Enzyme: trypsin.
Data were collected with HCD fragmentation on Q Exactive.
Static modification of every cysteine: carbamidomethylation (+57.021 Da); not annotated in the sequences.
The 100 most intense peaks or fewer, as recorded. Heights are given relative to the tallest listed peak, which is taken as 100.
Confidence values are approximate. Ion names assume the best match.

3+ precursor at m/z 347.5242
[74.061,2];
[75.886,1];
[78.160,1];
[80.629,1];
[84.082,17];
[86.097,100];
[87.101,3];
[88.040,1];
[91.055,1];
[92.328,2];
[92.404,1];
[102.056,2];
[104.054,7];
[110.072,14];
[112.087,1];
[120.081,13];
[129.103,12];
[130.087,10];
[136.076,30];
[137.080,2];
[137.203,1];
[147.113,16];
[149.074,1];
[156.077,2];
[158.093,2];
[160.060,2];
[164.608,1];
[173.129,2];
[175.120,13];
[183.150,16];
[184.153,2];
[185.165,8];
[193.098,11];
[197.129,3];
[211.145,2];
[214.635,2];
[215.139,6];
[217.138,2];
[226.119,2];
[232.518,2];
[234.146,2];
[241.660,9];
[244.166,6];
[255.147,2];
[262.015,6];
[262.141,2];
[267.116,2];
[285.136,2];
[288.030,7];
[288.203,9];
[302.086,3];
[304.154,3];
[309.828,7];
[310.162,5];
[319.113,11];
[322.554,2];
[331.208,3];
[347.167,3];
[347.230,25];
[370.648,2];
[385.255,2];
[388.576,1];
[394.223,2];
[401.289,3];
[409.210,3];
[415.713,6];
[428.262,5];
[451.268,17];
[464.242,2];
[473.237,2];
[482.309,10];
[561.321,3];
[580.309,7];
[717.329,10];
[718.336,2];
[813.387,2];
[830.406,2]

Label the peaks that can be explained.
imm. L/I = 86.097; imm. K-NH3 = 84.082; a2 = 183.150; y1 = 147.113; imm. H = 110.072; imm. F = 120.081; y1-H2O = 129.103; y6 = 717.329; y1-NH3 = 130.087; y8(3+) = 309.828; y7(2+) = 415.713; y8(3+) M+1 = 310.162; imm. L/I M+1 = 87.101; y3 = 409.210; y6 M+1 = 718.336; b2 = 211.145; y8(2+) = 464.242; y7 = 830.406; int HF = 285.136; y1(2+) = 74.061; y2 = 262.141; a2 M+1 = 184.153; y7-NH3 = 813.387; imm. D = 88.040

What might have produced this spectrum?
LPIGNHFDK - 99%